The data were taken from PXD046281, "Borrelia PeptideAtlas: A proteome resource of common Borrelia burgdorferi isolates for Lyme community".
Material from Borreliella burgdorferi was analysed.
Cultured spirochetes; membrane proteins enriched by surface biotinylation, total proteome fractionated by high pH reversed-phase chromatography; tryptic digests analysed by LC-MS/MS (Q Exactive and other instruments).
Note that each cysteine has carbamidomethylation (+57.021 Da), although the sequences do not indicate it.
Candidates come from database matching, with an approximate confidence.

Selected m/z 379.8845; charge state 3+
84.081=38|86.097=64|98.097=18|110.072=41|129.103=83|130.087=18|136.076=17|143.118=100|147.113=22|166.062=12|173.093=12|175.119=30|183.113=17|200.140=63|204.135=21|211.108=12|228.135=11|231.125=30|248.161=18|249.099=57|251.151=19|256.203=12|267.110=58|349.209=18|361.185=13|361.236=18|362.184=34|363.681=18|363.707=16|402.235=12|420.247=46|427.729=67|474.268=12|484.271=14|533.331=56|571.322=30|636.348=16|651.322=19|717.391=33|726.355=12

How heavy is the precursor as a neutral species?
1136.632 Da [(m/z − 1.00728) × 3].

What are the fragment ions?
- 147.113: y1
- 248.161: y2
- 349.209: y3
- 420.247: y4
- 533.331: y5
- 129.103: y1-H2O
- 130.087: y1-NH3
- 402.235: y4-H2O
- 84.081: immonium K-NH3
- 86.097: immonium L/I

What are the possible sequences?
PVS[Phospho]LKIATTK (confidence 0.99)

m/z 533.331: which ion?
You are looking at y5 at m/z 533.331, which corresponds to the last 5 residues (IATTK), charge 1+.

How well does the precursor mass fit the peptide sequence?
The computed m/z is 379.8808; the error is therefore +9.7 ppm.